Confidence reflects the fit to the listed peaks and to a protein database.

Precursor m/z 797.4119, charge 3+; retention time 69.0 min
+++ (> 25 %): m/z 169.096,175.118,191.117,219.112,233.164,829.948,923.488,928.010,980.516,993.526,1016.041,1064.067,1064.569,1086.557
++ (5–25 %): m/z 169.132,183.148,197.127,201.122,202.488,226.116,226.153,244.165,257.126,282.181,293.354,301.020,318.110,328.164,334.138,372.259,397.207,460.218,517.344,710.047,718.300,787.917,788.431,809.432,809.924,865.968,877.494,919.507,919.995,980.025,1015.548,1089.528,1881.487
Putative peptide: AFADMPVVFLTAHSDRDTLKR
Match probability: 90%
Mods: none
Chemical formula: C106H168N30O31S
Calculated mass: 2389.2212 Da
Precursor error: -3.1 ppm
Explained intensity: 39%
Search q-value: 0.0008
Taxon: Nitrospira moscoviensis
Observed mass: 2389.214 Da
Residues whose order the peaks leave open: A1-F2, A3-D4, P6-V7, V8-D17, T18-K20
Explained peaks: 928.01 -> y16^2+; 175.12 -> y1; 191.12 -> a2; 219.11 -> b2; 1086.56 -> y19^2+; 993.53 -> y17^2+; 829.95 -> y14^2+; 334.14 -> int(FAD); 517.34 -> y4; 328.16 -> int(MPV); 318.11 -> int(ADM)

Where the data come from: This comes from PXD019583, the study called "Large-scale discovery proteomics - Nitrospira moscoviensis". Taxonomy: Nitrospira moscoviensis. Experimental condition: run type: fraction series; strain: M-1; genome: NZ_CP011801.1; material: cells; medium: NOB mineral salts medium with nitrite; setting: membrane bioreactor, steady state; extract: soluble protein fraction, high pH reversed-phase fractionated; fraction: high pH fraction 6. Proteins were subjected to digestion with trypsin. The spectra were recorded on Q Exactive.